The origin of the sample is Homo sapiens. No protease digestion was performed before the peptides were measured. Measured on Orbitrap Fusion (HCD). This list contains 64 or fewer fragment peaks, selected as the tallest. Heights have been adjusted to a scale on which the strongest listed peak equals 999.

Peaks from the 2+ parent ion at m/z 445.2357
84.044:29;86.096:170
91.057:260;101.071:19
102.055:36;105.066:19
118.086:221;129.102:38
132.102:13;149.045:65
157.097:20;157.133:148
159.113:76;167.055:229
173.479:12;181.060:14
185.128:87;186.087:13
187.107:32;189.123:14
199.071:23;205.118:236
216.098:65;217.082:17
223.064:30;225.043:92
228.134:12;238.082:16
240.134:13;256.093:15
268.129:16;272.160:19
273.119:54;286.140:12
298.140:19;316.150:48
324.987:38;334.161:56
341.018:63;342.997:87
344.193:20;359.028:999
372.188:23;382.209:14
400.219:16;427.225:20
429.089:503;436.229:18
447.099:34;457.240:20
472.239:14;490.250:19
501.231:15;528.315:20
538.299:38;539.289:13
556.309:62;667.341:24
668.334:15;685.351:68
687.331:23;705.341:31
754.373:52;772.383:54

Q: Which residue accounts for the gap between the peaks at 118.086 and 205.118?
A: Delta = 87.032; match: serine (S) (residue mass 87.032).

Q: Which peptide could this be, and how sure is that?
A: ALSQGVESV, 0.99

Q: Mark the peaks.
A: y2 at 205.118, y1 at 118.086, immonium L/I at 86.096, a2 at 157.133, b2 at 185.128, b7 at 685.351, b6 at 556.309, y3 at 334.161, b8 at 772.383, SQG internal at 273.119, b8-H2O at 754.373, y3-H2O at 316.150, b6-H2O at 538.299, immonium E at 102.055, y2-H2O at 187.107, y7 at 705.341, immonium E-H2O at 84.044, b7-H2O at 667.341, SQGV internal at 372.188, y7-H2O at 687.331, a6 at 528.315, b5 at 457.240, y5 at 490.250, b3 at 272.160, immonium Q at 101.071, parent-H2O++ at 436.229, b4 at 400.219, GVE-H2O internal at 268.129, b4-H2O at 382.209, y5-H2O at 472.239, GVE internal at 286.140

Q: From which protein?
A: Mitochondrial import inner membrane translocase subunit TIM44 (TIMM44, O43615), residues 178 to 186.

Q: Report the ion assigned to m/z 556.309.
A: It is b6 at m/z 556.309: the first 6 residues (ALSQGV), charge 1+.